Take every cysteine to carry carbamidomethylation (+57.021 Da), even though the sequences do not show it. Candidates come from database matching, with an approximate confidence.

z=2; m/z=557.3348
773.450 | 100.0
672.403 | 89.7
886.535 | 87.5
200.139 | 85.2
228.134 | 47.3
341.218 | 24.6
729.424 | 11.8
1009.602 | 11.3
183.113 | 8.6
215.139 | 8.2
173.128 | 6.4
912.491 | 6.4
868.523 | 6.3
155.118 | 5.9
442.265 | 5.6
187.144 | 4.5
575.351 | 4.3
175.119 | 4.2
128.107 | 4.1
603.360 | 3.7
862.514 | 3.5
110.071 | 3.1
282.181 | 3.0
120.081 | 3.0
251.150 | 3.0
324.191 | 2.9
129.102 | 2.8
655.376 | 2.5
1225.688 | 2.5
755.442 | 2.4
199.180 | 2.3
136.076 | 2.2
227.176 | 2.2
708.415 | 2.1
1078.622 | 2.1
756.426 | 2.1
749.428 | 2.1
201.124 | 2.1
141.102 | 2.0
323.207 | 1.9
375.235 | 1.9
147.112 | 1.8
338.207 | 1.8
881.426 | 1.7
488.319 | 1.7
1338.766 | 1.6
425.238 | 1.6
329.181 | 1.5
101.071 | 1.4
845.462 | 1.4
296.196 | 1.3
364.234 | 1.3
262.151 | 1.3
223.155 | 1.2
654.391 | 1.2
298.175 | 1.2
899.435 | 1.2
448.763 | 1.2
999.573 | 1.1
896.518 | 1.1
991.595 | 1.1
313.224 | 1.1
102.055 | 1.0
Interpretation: NLITPSILSR
How sure: 99%
Modifications: none
Chemical formula: C49H88N14O15
Monoisotopic mass: 1112.6554 Da
Precursor mass error: -0.3 ppm
Bonds covered: 8 of 9
Peak assignments:
m/z 173.128: internal SI-CO
m/z 175.119: y1+
m/z 183.113: internal SI-H2O
m/z 187.144: internal IT-CO
m/z 199.180: internal LI-CO
m/z 200.139: a2+
m/z 201.124: internal SI
m/z 215.139: internal IT
m/z 227.176: internal LI
m/z 228.134: b2+
m/z 262.151: y2+
m/z 298.175: internal PSI
m/z 313.224: a3+
m/z 323.207: b3-H2O+
m/z 324.191: b3-NH3+
m/z 341.218: b3+
m/z 375.235: y3+
m/z 425.238: b4-NH3+
m/z 442.265: b4+
m/z 488.319: y4+
m/z 575.351: y5+
m/z 654.391: y6-H2O+
m/z 655.376: y6-NH3+
m/z 672.403: y6+
m/z 755.442: y7-H2O+
m/z 756.426: y7-NH3+
m/z 773.450: y7+
m/z 868.523: y8-H2O+
m/z 886.535: y8+

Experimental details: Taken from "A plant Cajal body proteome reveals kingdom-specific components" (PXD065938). The sample derives from Nicotiana benthamiana. Conditions of this sample: material: leaf nuclear fractions and isolated Cajal bodies; extract: fluorescence-activated sorted nuclei and particles, crosslink reversed; method: label-free, Orbitrap Exploris 480, top20 HCD; pooled peak list. Digestion protease: trypsin. Peaks come from MaxQuant's processed lists, in which most multiply charged fragments are given as 1+.